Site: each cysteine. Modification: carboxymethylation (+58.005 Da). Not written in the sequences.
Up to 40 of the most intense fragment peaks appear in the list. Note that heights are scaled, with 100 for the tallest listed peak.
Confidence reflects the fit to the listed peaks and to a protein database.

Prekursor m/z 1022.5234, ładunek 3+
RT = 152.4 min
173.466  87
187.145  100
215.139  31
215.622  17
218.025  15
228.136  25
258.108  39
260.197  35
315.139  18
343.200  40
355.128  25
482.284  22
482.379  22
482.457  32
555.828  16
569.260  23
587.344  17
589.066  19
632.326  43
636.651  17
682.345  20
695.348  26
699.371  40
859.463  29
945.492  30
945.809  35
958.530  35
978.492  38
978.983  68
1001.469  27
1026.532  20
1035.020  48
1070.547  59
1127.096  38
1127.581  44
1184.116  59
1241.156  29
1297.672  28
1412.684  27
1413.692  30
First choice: TIQENLNLALNSASAIGCHVVNIGAEDLK 0.90
PTMs: only the fixed ones
Calculated mass: 3064.5499 Da
Error: -0.5 ppm
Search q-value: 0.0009
Protein: Plastin-2 (LCP1, P13796)
Residues: 189-217
Protein's organism: Homo sapiens
Precursor neutral mass: 3064.548 Da
Peptide ends: one end was not made by the enzyme
Fragment ions:
a2	187.145
y23^2	1184.116
y21^2	1070.547
y20^2	1035.020
y6	632.326
b6	699.371
b3	343.200
int QE	258.108
y19^2	978.492
y22^2	1127.096
y2	260.197
y9	958.530
b2	215.139
y13 M+1	1413.692
y8	859.463
y25^2	1297.672
y13	1412.684
int NL	228.136
b5-NH3	569.260
y20-NH3^2	1026.532
b6-NH3	682.345

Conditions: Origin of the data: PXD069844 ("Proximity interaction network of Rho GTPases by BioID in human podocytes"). The sample comes from Homo sapiens. Experimental condition: material: immortalized podocytes, streptavidin pulldown; treatment: BioID bait Rac1; genotype: wild type. The peptides come from proteins digested with trypsin. The peptides were measured on Orbitrap Fusion.